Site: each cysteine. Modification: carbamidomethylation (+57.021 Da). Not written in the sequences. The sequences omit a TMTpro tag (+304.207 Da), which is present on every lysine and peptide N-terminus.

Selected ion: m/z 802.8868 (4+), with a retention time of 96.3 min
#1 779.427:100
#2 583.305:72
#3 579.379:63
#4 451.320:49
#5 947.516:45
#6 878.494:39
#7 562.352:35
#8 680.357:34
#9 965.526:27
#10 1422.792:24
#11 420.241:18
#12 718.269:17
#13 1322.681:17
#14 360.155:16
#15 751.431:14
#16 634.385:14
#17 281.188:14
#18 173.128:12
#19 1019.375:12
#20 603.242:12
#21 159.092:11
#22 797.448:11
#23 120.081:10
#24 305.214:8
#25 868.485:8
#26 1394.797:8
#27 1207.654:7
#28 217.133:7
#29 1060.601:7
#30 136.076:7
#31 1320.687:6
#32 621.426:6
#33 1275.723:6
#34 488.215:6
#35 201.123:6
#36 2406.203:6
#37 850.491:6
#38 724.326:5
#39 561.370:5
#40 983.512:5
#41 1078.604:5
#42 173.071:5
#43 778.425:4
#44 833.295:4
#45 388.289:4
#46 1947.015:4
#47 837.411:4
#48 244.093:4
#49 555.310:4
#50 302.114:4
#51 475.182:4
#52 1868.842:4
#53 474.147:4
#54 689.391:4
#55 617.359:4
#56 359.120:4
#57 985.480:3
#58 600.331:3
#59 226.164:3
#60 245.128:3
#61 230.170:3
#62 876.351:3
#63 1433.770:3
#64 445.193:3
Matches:
* DYPVVSIEDPFDQDDWDAW(diox)QK: highly likely, 90%
Modified residues: dioxidation on W19
Chemical formula: C133[13C]14H208N28[15N]4O48
Precursor error: +0.3 ppm
Share of listed intensity explained: 82%
Measured neutral mass: 3207.518 Da
Order taken from the database: P10-W16
Ion assignments: b4 (779.427), b2 (583.305), y2 (579.379), y1 (451.320), b6-H2O (947.516), b5 (878.494), y2-NH3 (562.352), b3 (680.357), b6 (965.526), b1 (420.241), int. PFDQDD (718.269), b9 (1322.681), int. DPF (360.155), a4 (751.431), int. SI-CO (173.128), int. PFDQD (603.242), Imm-W (159.092), y3 (797.448), Imm-F (120.081), whole tag (305.214), y4 (868.485), b8 (1207.654), int. PF-CO (217.133), b7-H2O (1060.601), Imm-Y (136.076), int. PFDQ (488.215), int. SI (201.123), y2-H2O (561.370), y5 (983.512), b7 (1078.604), int. DQ (244.093), a2 (555.310), int. DW (302.114), int. DPFD (475.182), y12-H2O (1868.842), int. DQDD (474.147), int. DQD (359.120), y1²⁺ (226.164), int. PF (245.128), int. SIED (445.193)

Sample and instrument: Species of origin: Rattus norvegicus. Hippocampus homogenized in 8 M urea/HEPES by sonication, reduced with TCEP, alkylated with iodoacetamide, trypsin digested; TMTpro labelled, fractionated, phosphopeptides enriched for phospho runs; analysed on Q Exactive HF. Sample details: material: hippocampus; time: aged (70 weeks old at start); tmt mix: ethanol gavage and water gavage rats; fraction: 15. Enzyme: trypsin. MS instrument: Q Exactive HF.